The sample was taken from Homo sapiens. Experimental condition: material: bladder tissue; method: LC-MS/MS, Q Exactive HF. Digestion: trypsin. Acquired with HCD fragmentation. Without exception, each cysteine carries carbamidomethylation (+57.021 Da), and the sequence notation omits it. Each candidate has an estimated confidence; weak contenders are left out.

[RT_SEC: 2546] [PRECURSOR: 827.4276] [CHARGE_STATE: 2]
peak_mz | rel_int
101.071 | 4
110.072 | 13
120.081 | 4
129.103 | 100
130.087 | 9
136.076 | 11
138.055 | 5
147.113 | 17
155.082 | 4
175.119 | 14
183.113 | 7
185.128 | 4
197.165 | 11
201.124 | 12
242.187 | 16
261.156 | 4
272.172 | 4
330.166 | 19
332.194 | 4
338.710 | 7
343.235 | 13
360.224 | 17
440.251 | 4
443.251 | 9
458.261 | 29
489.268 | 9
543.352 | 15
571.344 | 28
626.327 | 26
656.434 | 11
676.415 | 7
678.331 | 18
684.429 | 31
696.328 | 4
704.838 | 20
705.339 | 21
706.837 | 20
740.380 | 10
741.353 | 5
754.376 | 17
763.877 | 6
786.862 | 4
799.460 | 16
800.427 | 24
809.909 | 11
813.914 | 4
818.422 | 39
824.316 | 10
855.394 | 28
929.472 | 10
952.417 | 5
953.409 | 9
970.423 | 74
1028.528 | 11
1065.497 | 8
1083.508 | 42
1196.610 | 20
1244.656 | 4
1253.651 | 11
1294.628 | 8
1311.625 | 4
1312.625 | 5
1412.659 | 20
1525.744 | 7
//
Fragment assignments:
- 110.072: imm H
- 129.103: y(1)-H2O
- 130.087: y(1)-NH3
- 147.113: y(1)
- 242.187: b(2)
- 330.166: LTD internal
- 343.235: b(3)
- 360.224: y(3)
- 440.251: b(4)-H2O
- 443.251: LTDI internal
- 458.261: b(4)
- 489.268: y(4)
- 543.352: a(5)
- 571.344: b(5)
- 626.327: y(5)
- 656.434: a(6)
- 684.429: b(6)
- 696.328: b(12)-NH3++
- 704.838: b(12)++
- 705.339: b(12)++ 13C
- 706.837: y(12)++
- 741.353: y(6)
- 754.376: b(13)++
- 799.460: b(7)
- 818.422: p-H2O++
- 855.394: y(7)
- 952.417: y(8)-H2O
- 970.423: y(8)
- 1028.528: b(9)
- 1065.497: y(9)-H2O
- 1083.508: y(9)
- 1294.628: b(11)
- 1311.625: y(11)
- 1312.625: y(11) 13C
- 1412.659: y(12)
- 1525.744: y(13)
Best candidate: KLTDIIN(+0.98)NDHENVK [firm, 99%]
Precursor error: +2.2 ppm | Backbone bonds with an ion: 13 of 13 | Protein match: Glycerol-3-phosphate dehydrogenase 1-like protein (GPD1L, Q8N335) | Protein positions: 51-64 | Measured neutral mass: 1652.841 Da